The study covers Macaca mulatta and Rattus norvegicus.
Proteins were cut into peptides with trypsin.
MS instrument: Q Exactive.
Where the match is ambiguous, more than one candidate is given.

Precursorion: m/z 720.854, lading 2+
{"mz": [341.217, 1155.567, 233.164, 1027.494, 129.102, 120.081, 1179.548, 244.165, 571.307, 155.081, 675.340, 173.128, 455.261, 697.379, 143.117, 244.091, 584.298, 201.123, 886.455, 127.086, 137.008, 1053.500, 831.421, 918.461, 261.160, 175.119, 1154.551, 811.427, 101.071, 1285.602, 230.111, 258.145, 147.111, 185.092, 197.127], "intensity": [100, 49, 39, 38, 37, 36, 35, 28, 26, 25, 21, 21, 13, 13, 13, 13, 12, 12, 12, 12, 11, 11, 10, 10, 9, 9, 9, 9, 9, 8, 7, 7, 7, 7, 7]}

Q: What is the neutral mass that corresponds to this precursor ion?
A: 1439.693 Da, calculated as (m/z − 1.00728) × 2.

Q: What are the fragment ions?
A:
| m/z | ion |
|---|---|
| 147.111 | y1+ |
| 244.165 | y2+ |
| 341.217 | y3+ |
| 455.261 | y4+ |
| 584.298 | y5+ |
| 697.379 | y6+ |
| 811.427 | y7+ |
| 1027.494 | y9+ |
| 1155.567 | y11+ |
| 129.102 | y1-H2O+ |
| 1179.548 | b12-H2O+ |
| 258.145 | a3+ |
| 244.091 | internal-EN |

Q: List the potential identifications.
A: DGIGASENLENPPK (prob. 0.99)

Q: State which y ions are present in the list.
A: y1, y2, y3, y4, y5, y6, y7, y9 and y11.

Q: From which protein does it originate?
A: Protein transport protein sec16 (SEC16A, F7DM84, Macaca mulatta), residues 784 to 797 (shared; other genes: 1).

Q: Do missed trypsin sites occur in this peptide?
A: No, none.